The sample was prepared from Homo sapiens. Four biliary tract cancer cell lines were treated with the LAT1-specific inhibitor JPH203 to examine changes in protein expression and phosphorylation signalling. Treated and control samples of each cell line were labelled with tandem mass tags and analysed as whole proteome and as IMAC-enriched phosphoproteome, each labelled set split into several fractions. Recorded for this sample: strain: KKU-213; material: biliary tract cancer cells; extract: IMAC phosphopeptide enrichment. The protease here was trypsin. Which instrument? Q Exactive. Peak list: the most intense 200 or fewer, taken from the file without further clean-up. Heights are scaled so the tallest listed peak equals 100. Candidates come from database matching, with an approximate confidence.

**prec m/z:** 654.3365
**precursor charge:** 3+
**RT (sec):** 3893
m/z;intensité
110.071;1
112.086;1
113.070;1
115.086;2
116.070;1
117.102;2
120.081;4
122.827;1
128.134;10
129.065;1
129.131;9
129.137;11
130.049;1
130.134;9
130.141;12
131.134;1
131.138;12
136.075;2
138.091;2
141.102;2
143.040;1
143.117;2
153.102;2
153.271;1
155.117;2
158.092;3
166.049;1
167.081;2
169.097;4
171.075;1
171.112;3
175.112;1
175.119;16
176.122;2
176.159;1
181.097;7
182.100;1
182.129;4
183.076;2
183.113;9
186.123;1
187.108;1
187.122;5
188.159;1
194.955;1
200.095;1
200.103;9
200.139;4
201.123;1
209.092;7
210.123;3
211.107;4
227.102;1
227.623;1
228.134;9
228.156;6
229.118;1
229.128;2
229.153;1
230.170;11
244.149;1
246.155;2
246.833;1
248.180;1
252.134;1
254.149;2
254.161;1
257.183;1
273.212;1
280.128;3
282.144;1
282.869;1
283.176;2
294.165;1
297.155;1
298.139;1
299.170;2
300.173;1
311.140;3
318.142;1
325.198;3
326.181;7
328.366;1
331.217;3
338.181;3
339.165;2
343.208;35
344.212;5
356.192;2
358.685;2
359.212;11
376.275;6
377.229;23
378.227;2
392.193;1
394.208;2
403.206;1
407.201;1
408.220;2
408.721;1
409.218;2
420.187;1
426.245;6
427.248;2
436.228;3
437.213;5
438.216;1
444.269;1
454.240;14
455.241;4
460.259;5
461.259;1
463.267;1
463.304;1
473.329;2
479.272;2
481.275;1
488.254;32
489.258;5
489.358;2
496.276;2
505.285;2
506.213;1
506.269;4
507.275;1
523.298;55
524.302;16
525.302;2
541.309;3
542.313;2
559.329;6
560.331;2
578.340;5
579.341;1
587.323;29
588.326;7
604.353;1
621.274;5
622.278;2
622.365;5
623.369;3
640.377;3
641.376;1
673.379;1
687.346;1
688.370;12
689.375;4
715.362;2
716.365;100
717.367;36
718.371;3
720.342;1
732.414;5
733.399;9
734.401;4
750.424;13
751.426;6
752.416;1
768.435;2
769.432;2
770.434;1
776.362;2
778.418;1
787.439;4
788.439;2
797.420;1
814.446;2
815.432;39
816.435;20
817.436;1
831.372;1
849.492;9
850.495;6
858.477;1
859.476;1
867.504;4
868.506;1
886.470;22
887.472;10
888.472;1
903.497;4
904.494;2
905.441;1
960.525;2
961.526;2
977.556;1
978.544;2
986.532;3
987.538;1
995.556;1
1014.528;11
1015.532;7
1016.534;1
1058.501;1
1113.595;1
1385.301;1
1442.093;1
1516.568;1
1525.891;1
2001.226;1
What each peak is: 175.119 (y_1 +R), 246.155 (y_2 +A), 343.208 (y_3 +P), 621.274 (y_5 +PT[+79.9663]), 311.140 (y_5++), 720.342 (y_6 +V), 359.212 (b_1 +[+229.1629]-E), 488.254 (b_2 +E), 587.323 (b_3 +V), 716.365 (b_4 +E), 815.432 (b_5 +V), 886.470 (b_6 +A), 1014.528 (b_7 +Q), 1113.595 (b_8 +V), 158.092 (y_1-NH3), 229.128 (y_2-NH3), 325.198 (y_3-H2O), 326.181 (y_3-NH3), 426.245 (y_4-H3PO4), 506.213 (y_4-H2O), 523.298 (y_5-H3PO4), 622.365 (y_6-H3PO4), 750.424 (y_7-H3PO4), 831.372 (y_7-NH3), 849.492 (y_8-H3PO4), 977.556 (y_9-H3PO4), 1058.501 (y_9-NH3), 797.420 (b_5-H2O), 331.217 (a_1), 460.259 (a_2), 559.329 (a_3), 688.370 (a_4), 787.439 (a_5), 858.477 (a_6), 986.532 (a_7), 141.102 (int(PA-CO)), 143.117 (int(VA-CO)), 169.097 (int(PA)), 171.112 (int(VA)), 200.103 (int(AQ)), 200.139 (int(QV-CO)), 201.123 (int(EV-CO)), 211.107 (int(EV-H2O)), 228.134 (int(QV)), 229.118 (int(EV)), 299.170 (int(VAQ)), 356.192 (int(QVQ)), 112.086 (imm R-NH3), 230.170 (cleaved tag), 128.134 (reporter ion), 129.131 (reporter ion), 129.137 (reporter ion), 130.134 (reporter ion), 130.141 (reporter ion), 131.134 (reporter ion), 131.138 (reporter ion), 176.122 (y_1 isotope), 300.173 (int(VAQ) isotope), 344.212 (y_3 isotope), 427.248 (y_4-H3PO4 isotope), 461.259 (a_2 isotope), 489.258 (b_2 isotope), 524.302 (y_5-H3PO4 isotope), 525.302 (y_5-H3PO4 2nd isotope), 560.331 (a_3 isotope), 588.326 (b_3 isotope), 622.278 (y_5 isotope), 623.369 (y_6-H3PO4 isotope), 689.375 (a_4 isotope), 717.367 (b_4 isotope), 718.371 (b_4 2nd isotope), 751.426 (y_7-H3PO4 isotope), 788.439 (a_5 isotope), 816.435 (b_5 isotope), 817.436 (b_5 2nd isotope), 850.495 (y_8-H3PO4 isotope), 859.476 (a_6 isotope), 887.472 (b_6 isotope), 888.472 (b_6 2nd isotope), 987.538 (a_7 isotope), 1015.532 (b_7 isotope), 1016.534 (b_7 2nd isotope)
Candidate peptides:
#1 [+229.1629]-EEVEVAQVQVPT[+79.9663]PAR 99%
Formula: C79[13C]4H139N21[15N]O30P
Error: +0.4 ppm
Explained intensity: 73%
Bond coverage: 13 of 14
Protein match: tRNA (guanine(27)-N(2))-dimethyltransferase (TRMT1L, Q7Z2T5)
Residues: 15-29
Protein's organism: Homo sapiens
Measured neutral mass: 1959.988 Da